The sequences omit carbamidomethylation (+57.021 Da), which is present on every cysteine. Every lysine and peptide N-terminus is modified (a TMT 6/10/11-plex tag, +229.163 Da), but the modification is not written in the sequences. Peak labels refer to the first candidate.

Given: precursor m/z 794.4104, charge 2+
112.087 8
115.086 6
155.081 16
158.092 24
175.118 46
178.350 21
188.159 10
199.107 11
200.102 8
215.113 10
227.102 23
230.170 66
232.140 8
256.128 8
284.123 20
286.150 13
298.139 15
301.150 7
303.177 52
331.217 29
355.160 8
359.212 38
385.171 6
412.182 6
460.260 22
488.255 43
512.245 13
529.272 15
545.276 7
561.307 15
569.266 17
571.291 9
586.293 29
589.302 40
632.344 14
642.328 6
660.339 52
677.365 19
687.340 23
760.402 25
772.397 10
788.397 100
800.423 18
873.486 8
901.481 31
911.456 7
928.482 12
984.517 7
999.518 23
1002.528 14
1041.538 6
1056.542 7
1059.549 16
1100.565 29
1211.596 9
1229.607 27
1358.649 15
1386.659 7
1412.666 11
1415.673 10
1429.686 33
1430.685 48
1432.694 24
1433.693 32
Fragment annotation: [(175.118, "y1"), (232.140, "y2"), (303.177, "y3"), (529.272, "y5"), (586.293, "y6"), (687.340, "y7"), (800.423, "y8"), (928.482, "y9"), (999.518, "y10"), (1100.565, "y11"), (1229.607, "y12"), (359.212, "b1"), (488.255, "b2"), (589.302, "b3"), (660.339, "b4"), (788.397, "b5"), (901.481, "b6"), (1002.528, "b7"), (1059.549, "b8"), (158.092, "y1-NH3"), (215.113, "y2-NH3"), (286.150, "y3-NH3"), (512.245, "y5-NH3"), (569.266, "y6-NH3"), (911.456, "y9-NH3"), (1211.596, "y12-H2O"), (571.291, "b3-H2O"), (642.328, "b4-H2O"), (984.517, "b7-H2O"), (1041.538, "b8-H2O"), (331.217, "a1"), (460.260, "a2"), (561.307, "a3"), (632.344, "a4"), (760.402, "a5"), (873.486, "a6"), (155.081, "int GP"), (199.107, "int PE-CO"), (200.102, "int AQ"), (227.102, "int PE"), (256.128, "int TGP"), (284.123, "int GPE"), (298.139, "int PEA"), (301.150, "int TAQ"), (355.160, "int GPEA"), (385.171, "int TGPE"), (112.087, "imm. R-NH3"), (230.170, "cleaved tag")]
Sequences that fit:
  EETAQLTGPEAGR	high
Modified residues: only the fixed ones | Formula: C63[13C]4H111N18[15N]O25 | Calculated mass: 1586.8103 Da | Precursor mass error: -2.6 ppm | Share of listed intensity explained: 80% | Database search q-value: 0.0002 | From protein: Protein PRRC2A (PRRC2A, P48634) | Location: 888-900 | Organism: Homo sapiens | Neutral mass: 1586.806 Da

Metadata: Species listed for the study: Homo sapiens and Mus musculus. Cryo-pulverized tumors lysed in 8M urea, LysC/trypsin digested, TMT11 labelled, high-pH RP fractionated (96 to 25 fractions); Fe-NTA phosphopeptide enrichment; Easy-nLC 1200 with Orbitrap Fusion Lumos, HCD. Recorded for this sample: material: patient-derived xenograft tumor; clinical group: ER-positive breast cancer; fraction: 04. The proteins were cleaved with trypsin. Fragmented using HCD.